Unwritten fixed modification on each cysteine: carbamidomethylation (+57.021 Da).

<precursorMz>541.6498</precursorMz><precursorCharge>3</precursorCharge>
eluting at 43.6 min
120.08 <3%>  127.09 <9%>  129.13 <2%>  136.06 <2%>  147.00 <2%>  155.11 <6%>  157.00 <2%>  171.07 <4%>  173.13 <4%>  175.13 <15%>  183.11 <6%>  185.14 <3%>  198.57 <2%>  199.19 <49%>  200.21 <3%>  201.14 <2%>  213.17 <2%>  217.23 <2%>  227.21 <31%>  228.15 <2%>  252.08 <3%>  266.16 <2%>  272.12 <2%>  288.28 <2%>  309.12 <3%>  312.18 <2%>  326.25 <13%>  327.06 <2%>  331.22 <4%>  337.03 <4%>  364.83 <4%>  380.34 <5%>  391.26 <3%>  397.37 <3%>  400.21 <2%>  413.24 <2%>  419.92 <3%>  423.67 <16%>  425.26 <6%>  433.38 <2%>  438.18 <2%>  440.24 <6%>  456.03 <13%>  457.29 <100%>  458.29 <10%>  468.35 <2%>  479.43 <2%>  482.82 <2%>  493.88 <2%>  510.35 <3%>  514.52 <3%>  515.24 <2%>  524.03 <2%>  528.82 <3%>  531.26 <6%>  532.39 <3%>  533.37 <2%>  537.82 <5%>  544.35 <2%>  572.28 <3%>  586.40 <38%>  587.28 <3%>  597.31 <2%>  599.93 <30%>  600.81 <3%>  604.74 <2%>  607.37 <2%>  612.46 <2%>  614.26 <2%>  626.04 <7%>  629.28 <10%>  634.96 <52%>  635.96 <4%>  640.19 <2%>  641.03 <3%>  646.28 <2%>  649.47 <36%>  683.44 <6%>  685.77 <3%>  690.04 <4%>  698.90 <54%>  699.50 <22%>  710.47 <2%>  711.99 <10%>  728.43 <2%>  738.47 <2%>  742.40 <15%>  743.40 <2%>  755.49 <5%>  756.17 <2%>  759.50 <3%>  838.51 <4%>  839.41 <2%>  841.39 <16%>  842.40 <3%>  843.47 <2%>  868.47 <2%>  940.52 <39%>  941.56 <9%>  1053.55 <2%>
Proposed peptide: LIVVIGAGGDRDPGKR
Posterior probability: 99%
Modifications: none | Chemical formula: C70H123N23O21 | Intensity explained: 45% | Bonds covered: 8 of 15 | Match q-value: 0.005 | Protein: UDP-N-acetylmuramoyl-L-alanyl-D-glutamate--2,6-diaminopimelate ligase (murE, A0ABU5LRV7) | Protein positions: 367-382 | Measured neutral mass: 1621.928 Da
Ion assignments:
175.13,y1
199.19,a2
227.21,b2
326.25,b3
397.37,a4
425.26,b4
440.24,y4-NH3
457.29,y4
458.29,y4 iso1
572.28,y5
599.93,y12++
649.47,y13++
698.90,y14++
710.47,y6-H2O
728.43,y6
755.49,y15++

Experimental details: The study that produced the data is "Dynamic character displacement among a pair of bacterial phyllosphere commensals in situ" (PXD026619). Species listed for the study: Rhizobium sp. Leaf68 and Sphingomonas sp. Leaf257. Enzymatic digestion was performed using trypsin. Spectra were acquired by HCD fragmentation; the instrument was Orbitrap Fusion. Expect fragment mass errors of up to 0.5 m/z.